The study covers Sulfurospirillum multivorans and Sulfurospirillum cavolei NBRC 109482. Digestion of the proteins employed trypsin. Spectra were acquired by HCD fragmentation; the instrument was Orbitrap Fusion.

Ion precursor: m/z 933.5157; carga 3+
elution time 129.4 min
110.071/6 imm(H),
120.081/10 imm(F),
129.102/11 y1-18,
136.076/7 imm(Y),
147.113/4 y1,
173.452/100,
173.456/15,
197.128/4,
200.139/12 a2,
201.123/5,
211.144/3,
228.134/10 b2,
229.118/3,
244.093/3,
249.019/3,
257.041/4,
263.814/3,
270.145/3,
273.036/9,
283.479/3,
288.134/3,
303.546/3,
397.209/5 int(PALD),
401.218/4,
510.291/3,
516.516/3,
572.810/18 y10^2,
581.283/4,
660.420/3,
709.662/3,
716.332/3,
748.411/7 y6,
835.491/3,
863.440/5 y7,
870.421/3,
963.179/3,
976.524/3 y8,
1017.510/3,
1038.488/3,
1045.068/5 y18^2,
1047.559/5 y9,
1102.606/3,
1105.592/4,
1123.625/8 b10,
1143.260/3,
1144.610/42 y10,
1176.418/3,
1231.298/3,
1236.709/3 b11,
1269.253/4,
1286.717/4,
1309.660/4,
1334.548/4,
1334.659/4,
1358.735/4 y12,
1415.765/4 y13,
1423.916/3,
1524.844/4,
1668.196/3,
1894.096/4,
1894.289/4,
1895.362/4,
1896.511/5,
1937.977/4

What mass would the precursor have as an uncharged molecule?
First m/z − 1.00728, then × 3: 2797.525 Da.

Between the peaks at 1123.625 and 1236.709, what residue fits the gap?
The interval measures 113.084 and matches leucine or isoleucine (L/I), residue mass 113.084.

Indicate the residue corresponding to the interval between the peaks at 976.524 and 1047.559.
Delta = 71.035; match: alanine (A) (residue mass 71.037).

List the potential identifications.
1. NIVGNVLHYILFGTLPALDAYNRPK	0.99

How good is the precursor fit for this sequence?
The deviation from the calculated m/z of 933.5166 is -0.9 ppm.

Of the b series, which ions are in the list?
b2, b10 and b11.

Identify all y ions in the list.
y1, y6, y7, y8, y9, y10, y12, y13 and y18.